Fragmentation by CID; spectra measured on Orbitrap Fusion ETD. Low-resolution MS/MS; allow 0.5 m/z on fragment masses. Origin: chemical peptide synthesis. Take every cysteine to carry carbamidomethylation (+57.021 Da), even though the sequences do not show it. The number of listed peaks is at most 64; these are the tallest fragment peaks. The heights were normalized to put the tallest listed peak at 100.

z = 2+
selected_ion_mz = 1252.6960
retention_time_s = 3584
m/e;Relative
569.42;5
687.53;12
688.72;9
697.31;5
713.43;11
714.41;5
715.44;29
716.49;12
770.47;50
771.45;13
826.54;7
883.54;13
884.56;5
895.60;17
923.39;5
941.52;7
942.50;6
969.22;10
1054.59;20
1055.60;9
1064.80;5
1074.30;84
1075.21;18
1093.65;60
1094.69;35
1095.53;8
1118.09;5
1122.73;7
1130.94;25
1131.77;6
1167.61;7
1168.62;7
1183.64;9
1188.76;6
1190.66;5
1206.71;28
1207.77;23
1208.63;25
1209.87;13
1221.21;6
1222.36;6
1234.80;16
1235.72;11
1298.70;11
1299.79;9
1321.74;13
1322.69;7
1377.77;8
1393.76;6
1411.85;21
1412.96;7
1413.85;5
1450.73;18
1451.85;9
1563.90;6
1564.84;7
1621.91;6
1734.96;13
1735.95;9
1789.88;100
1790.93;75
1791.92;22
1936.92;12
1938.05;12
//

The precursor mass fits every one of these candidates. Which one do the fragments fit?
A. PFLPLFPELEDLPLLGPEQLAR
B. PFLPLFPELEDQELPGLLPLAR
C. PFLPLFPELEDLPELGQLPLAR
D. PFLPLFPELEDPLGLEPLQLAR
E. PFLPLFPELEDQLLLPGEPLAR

Result: A, PFLPLFPELEDLPLLGPEQLAR. The b and y ion matches total 23 for A, 16 for B, 19 for C, 17 for D and 15 for E.

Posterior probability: 99%
Labelled peaks: 687.53 = a6 | 697.31 = b6-H2O | 713.43 = y6 | 714.41 = y6 M+1 | 715.44 = b6 | 716.49 = b6 M+1 | 770.47 = y7 | 771.45 = y7 M+1 | 883.54 = y8 | 884.56 = y8 M+1 | 895.60 = y16++ | 923.39 = b8-H2O | 941.52 = b8 | 969.22 = y17++ | 1054.59 = b9 | 1055.60 = b9 M+1 | 1074.30 = y19++ | 1093.65 = y10 | 1094.69 = y10 M+1 | 1130.94 = y20++ | 1183.64 = b10 | 1188.76 = y11-H2O | 1206.71 = y11 | 1207.77 = y11 M+1 | 1298.70 = b11 | 1299.79 = b11 M+1 | 1321.74 = y12 | 1322.69 = y12 M+1 | 1393.76 = b12-H2O | 1411.85 = b12 | 1412.96 = b12 M+1 | 1450.73 = y13 | 1451.85 = y13 M+1 | 1563.90 = y14 | 1564.84 = y14 M+1 | 1621.91 = b14 | 1734.96 = b15 | 1735.95 = b15 M+1 | 1789.88 = y16 | 1790.93 = y16 M+1 | 1936.92 = y17 | 1938.05 = y17 M+1